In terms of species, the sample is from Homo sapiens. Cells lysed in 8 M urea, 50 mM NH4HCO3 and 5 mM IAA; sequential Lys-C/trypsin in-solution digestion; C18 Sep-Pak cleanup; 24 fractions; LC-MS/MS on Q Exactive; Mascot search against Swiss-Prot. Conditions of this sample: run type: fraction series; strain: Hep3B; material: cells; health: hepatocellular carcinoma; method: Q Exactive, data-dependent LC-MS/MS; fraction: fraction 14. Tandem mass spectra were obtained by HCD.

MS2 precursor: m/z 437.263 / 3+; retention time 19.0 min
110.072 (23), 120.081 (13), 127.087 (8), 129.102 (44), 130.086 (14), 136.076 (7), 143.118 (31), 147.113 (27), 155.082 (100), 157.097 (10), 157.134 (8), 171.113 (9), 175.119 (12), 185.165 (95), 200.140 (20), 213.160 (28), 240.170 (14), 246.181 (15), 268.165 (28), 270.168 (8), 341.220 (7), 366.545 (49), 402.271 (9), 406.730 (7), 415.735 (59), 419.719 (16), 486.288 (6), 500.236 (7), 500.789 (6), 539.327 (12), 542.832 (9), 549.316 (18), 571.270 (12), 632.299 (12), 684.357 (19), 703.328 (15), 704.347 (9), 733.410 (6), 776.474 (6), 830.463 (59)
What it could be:
1) LVPGIPGHHAAIK, probability 0.99
Molecular formula: C61H100N18O14
Monoisotopic mass: 1308.7666 Da
Matched intensity: 76%
Protein: WD repeat-containing protein 43 (WDR43, Q15061)
Protein positions: 404-416
Taxon: Homo sapiens
Stretches of unproven order: L1-V2, G4-I5, G7-H8, A10-I12
Matched peaks: H immonium (110.072), int(PG-CO) (127.087), y1-H2O+ (129.102), y1-NH3+ (130.086), int(GI-CO) (143.118), y1+ (147.113), int(PG) (155.082), int(GI) (171.113), a2+ (185.165), b2+ (213.160), int(PGI) (268.165), y5++ (270.168), y11+++ (366.545), y4+ (402.271), y8++ (415.735), int(PGHHA) (500.236), y10++ (500.789), y5+ (539.327), y11++ (549.316), int(PGHHAA) (571.270), y7+ (733.410), y8+ (830.463)